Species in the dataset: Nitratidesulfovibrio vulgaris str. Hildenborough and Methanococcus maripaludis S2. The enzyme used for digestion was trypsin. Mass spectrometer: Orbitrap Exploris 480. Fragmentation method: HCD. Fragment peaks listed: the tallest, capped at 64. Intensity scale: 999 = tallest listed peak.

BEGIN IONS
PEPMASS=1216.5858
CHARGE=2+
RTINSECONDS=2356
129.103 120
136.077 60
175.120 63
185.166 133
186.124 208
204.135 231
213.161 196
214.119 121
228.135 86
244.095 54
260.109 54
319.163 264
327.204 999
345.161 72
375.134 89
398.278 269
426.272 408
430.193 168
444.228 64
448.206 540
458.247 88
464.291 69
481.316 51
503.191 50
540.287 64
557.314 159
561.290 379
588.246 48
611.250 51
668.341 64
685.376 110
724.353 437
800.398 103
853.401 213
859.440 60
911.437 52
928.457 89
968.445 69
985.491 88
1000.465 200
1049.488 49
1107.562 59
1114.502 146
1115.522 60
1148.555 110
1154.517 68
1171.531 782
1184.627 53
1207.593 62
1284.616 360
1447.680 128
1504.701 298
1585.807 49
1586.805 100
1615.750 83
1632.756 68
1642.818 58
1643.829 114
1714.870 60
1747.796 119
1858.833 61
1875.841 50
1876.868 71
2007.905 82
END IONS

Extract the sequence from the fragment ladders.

Precursor (2+) at m/z 1216.5858: neutral mass 2431.157 Da.

The y ions, taken from the C-terminus, build up from water plus a proton (19.018):
y2 204.135: +185.117 = a gap that may be G + K (this step gives no order)
y3 319.163: +115.028 = D
y4 448.206: +129.043 = E
y5 561.290: +113.084 = L/I
y6 724.353: +163.063 = Y
y7 853.401: +129.048 = E
y8 1000.465: +147.064 = F
y9 1114.502: +114.037 = N
y10 1171.531: +57.029 = G
y11 1284.616: +113.085 = L/I
y12 1447.680: +163.064 = Y
y13 1504.701: +57.021 = G
y14 1632.756: +128.055 = Q
y15 1747.796: +115.040 = D
y16 1875.841: +128.045 = Q
Delta mass, final y ion to intact peptide (MH+): 556.32 = residues not identified by this step

b series from the N-terminal end, starting value H+ (1.007):
b2 213.161: +212.154 = a gap that may be L/I + V (this step gives no order)
b3 327.204: +114.043 = N
b4 426.272: +99.068 = V
b5 557.314: +131.042 = M
b6 685.376: +128.062 = Q
b7 800.398: +115.022 = D
b8 928.457: +128.059 = Q
b9 985.491: +57.034 = G
b10 1148.555: +163.064 = Y

Together the steps give <gap 212.154>NVMQDQGYLGNFEYLED<gap 185.117>, with each open stretch written as its mass. L stands for leucine or isoleucine, which have the same mass.

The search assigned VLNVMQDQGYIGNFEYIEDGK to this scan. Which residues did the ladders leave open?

212.154: VL, 212.152 by calculation
185.117: GK, 185.116 by calculation
Its calculated mass is 2431.137 Da, and the precursor gives 2431.157.

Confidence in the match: high
Marked peaks:
129.103  y1-H2O
136.077  imm Y
185.166  a2
186.124  y2-H2O
204.135  y2
213.161  b2
214.119  internal NV
228.135  internal LN
244.095  internal QD
260.109  internal MQ
319.163  y3
327.204  b3
345.161  internal NVM
375.134  internal MQD
398.278  a4
426.272  b4
430.193  y4-H2O
448.206  y4
458.247  internal LNVM
503.191  internal MQDQ
540.287  b5-NH3
557.314  b5
561.290  y5
668.341  b6-NH3
685.376  b6
724.353  y6
800.398  b7
853.401  y7
911.437  b8-NH3
928.457  b8
985.491  b9
1000.465  y8
1114.502  y9
1148.555  b10
1171.531  y10
1284.616  y11
1447.680  y12
1504.701  y13
1632.756  y14
1747.796  y15
1858.833  y16-NH3
1875.841  y16